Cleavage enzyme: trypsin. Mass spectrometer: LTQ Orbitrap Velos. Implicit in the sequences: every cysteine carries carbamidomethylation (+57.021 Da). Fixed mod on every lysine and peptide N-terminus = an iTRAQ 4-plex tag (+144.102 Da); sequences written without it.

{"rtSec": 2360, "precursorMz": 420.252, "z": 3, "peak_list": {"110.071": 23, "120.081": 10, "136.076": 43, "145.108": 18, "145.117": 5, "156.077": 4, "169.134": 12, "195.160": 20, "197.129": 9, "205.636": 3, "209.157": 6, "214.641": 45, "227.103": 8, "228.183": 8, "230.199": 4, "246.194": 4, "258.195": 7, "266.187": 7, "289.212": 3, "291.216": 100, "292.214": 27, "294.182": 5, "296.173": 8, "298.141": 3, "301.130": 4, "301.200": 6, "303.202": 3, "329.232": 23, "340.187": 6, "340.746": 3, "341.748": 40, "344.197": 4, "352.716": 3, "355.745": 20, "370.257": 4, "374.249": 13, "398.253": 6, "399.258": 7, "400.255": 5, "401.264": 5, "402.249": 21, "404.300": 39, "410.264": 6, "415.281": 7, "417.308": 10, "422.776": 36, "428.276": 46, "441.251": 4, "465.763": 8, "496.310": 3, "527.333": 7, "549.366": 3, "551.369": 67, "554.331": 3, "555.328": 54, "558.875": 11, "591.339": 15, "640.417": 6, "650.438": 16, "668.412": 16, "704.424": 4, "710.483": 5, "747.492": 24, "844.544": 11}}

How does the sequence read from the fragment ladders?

The precursor sits at m/z 420.252 with charge 3+, so the neutral mass is 1257.734 Da.

y ladder (C-terminus first), start = water + proton (19.018):
y1 291.216: +272.198 = K(+144.10)
y2 428.276: +137.060 = H
y3 591.339: +163.063 = Y
y4 704.424: +113.085 = L/I
Mass difference, last y ion to MH+: 554.32 = a gap, not read here

b series | from N-terminus | start H+ (1.007):
b1 258.195: +257.188 = L/I with the terminal +144.10
b2 329.232: +71.037 = A
b4 555.328: +226.096 = possibly E + P (order not shown)
b5 668.412: +113.084 = L/I
Step from the last b ion to MH+ less water: 572.32 = a gap, not read here

The steps fix LA(226.096 Da)LYHK, where a mass stands for residues that they leave open. I and L are not distinguished.

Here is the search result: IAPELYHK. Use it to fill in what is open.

Gap 226.096 -> PE (226.095)
The whole peptide comes to 1257.732 Da, against 1257.734 measured.

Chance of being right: 99%
Marked peaks:
110.071 imm. H
136.076 imm. Y
145.108 cleaved tag
214.641 y_2²⁺
227.103 int PE
230.199 a_1
258.195 b_1
291.216 y_1
292.214 y_1 13C
296.173 y_3²⁺
298.141 int APE
301.130 int YH
329.232 b_2
340.187 int PEL
352.716 y_4²⁺
410.264 y_2-H2O
428.276 y_2
465.763 y_6²⁺
527.333 a_4
555.328 b_4
591.339 y_3
640.417 a_5
668.412 b_5
704.424 y_4